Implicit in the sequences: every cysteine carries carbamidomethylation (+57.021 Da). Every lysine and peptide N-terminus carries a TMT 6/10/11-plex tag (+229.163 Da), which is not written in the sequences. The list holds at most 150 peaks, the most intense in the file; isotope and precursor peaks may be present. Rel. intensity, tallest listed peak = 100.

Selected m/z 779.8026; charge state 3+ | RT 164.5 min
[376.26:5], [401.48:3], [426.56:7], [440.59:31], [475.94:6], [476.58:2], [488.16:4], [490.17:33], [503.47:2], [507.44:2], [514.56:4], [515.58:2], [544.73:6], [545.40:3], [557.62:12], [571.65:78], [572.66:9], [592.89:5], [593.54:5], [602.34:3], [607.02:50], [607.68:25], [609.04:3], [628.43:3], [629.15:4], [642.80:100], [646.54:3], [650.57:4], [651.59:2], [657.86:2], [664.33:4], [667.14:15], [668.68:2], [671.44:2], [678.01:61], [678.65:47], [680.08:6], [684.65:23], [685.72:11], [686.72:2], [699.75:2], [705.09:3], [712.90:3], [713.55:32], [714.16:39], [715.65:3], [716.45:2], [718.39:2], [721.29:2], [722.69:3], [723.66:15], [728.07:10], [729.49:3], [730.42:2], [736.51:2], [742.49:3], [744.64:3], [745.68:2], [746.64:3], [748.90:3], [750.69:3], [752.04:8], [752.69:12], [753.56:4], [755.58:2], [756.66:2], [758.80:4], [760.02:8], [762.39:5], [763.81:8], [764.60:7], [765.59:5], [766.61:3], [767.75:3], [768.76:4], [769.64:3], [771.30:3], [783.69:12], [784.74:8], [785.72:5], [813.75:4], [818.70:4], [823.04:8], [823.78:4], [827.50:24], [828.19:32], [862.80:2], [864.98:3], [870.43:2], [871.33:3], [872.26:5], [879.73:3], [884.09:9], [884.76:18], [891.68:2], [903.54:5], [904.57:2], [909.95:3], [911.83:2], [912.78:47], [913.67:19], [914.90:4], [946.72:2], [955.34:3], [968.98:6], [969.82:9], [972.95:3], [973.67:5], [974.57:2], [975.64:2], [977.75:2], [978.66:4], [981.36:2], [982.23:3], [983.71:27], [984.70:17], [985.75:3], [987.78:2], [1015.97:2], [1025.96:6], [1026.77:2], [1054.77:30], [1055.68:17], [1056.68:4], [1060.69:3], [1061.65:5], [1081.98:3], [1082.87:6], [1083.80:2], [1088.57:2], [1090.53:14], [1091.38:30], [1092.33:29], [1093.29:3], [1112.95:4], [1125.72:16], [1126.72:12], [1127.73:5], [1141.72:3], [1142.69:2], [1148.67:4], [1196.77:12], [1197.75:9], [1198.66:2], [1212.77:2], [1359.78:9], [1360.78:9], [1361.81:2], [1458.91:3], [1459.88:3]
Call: YKEVYAAAAEVLGLILR
Confidence in the match: 0.99
Modifications: only the fixed ones | Mass error: -0.6 ppm | Cleavages seen: 13 of 16 | Taxon: Homo sapiens | Precursor neutral mass: 2336.386 Da | Residues the ladder does not order: Y1-K2, I15-R17
Ion assignments:
* 401.48 = y3
* 440.59 = b3++
* 490.17 = b4++
* 514.56 = y4
* 571.65 = y5
* 572.66 = y5 M+1
* 607.02 = b6++
* 642.80 = b7++
* 678.01 = b8++
* 684.65 = y6
* 685.72 = y6 M+1
* 713.55 = b9++
* 750.69 = b2
* 783.69 = y7
* 784.74 = y7 M+1
* 827.50 = b11++
* 879.73 = b3
* 884.09 = b12++
* 912.78 = y8 or b13++
* 978.66 = b4
* 983.71 = y9
* 984.70 = y9 M+1
* 1054.77 = y10
* 1055.68 = y10 M+1
* 1125.72 = y11
* 1126.72 = y11 M+1
* 1141.72 = b5
* 1142.69 = b5 M+1
* 1196.77 = y12
* 1197.75 = y12 M+1
* 1212.77 = b6
* 1359.78 = y13
* 1360.78 = y13 M+1
* 1458.91 = y14
* 1459.88 = y14 M+1

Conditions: In terms of species, the sample is from Homo sapiens. Protease used: trypsin. Which instrument and fragmentation? Orbitrap Fusion Lumos and CID. Low-resolution MS/MS; allow 0.5 m/z on fragment masses.